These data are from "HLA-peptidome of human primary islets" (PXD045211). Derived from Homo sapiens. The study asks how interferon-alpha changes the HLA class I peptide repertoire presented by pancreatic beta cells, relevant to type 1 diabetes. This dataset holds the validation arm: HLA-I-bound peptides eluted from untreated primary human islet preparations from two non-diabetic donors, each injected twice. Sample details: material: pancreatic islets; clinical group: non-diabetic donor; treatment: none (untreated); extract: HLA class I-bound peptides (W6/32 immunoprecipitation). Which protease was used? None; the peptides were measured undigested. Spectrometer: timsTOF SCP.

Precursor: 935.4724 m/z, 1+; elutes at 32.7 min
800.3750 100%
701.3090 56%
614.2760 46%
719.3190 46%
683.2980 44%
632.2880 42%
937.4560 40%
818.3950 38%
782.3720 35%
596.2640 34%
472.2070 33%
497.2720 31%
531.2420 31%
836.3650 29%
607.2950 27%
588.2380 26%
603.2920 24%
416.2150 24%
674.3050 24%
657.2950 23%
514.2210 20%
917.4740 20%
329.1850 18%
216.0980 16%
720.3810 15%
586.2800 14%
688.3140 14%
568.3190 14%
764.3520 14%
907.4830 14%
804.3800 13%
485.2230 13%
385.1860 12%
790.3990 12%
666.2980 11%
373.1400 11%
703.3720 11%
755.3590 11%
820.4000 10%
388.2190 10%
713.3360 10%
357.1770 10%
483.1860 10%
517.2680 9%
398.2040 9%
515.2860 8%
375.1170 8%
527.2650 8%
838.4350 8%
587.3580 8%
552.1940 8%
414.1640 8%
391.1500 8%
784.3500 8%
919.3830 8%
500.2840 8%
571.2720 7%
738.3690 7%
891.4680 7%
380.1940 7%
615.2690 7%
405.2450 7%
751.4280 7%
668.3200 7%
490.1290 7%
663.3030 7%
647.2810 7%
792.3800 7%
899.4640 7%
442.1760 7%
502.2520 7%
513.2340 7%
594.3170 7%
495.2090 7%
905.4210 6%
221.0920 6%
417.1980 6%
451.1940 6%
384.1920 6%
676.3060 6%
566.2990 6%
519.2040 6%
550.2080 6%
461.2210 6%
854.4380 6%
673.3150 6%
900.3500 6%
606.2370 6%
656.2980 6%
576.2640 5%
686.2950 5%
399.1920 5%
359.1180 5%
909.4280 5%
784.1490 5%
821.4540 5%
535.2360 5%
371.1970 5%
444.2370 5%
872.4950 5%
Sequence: SQISDTSVV
How sure: 0.99
Elemental formula: C38H66N10O17 | Theoretical neutral mass: 934.4607 Da | Error: +4.7 ppm | Matched intensity: 40% | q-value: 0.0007 | Observed mass: 934.465 Da
Identified fragments: 800.3750 b8-H2O; 701.3090 b7-H2O; 614.2760 b6-H2O; 719.3190 b7; 632.2880 b6; 818.3950 b8; 531.2420 b5; 607.2950 y6; 416.2150 b4; 514.2210 b5-NH3; 917.4740 prec-H2O; 329.1850 b3; 216.0980 b2; 720.3810 y7; 790.3990 a8; 388.2190 a4; 398.2040 b4-H2O; 391.1500 int SDTS; 615.2690 b6-NH3; 502.2520 y5-H2O; 513.2340 b5-H2O; 417.1980 int ISDT; 399.1920 b4-NH3